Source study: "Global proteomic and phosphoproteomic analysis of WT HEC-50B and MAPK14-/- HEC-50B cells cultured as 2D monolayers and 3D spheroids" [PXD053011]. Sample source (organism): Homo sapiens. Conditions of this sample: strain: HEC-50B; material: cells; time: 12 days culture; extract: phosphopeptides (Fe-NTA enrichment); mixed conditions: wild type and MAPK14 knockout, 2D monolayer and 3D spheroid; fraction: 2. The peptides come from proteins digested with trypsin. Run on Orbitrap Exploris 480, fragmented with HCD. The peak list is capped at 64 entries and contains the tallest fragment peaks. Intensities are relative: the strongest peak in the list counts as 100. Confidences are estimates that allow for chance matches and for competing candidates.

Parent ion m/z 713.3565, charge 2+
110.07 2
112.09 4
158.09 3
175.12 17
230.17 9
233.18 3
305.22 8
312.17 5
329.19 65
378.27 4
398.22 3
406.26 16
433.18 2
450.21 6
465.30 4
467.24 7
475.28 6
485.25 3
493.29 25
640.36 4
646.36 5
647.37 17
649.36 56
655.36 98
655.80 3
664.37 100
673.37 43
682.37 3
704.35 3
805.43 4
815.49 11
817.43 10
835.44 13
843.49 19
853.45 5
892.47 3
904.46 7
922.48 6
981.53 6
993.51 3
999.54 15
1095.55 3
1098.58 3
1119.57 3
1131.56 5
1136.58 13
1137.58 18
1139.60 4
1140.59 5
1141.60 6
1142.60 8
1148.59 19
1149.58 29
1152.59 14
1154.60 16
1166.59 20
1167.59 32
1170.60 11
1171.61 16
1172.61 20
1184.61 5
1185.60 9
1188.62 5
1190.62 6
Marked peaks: 175.12 y1; 329.19 y3; 406.26 b1; 493.29 b2; 647.37 b4; 843.49 b6; 158.09 y1-NH3; 312.17 y3-NH3; 398.22 y4-H3PO4; 485.25 y5-H3PO4; 835.44 y9-H3PO4; 922.48 y10-H3PO4; 475.28 b2-H2O; 999.54 b8-H3PO4; 378.27 a1; 465.30 a2; 815.49 a6; 664.37 precursor-H3PO4^2+; 704.35 precursor-H2O^2+; 112.09 R-NH3 immonium; 305.22 whole tag
Hits:
  [+304.2071]-TSPGPVSS[+79.9663]PGR	secure
Modified residues: a TMTpro tag on the N-terminus and phosphorylation on S8 | Calculated monoisotopic mass: 1424.6985 Da | Precursor mass error: -0.1 ppm | Share of listed intensity explained: 39% | Bonds covered: 6 of 10 | Measured neutral mass: 1424.698 Da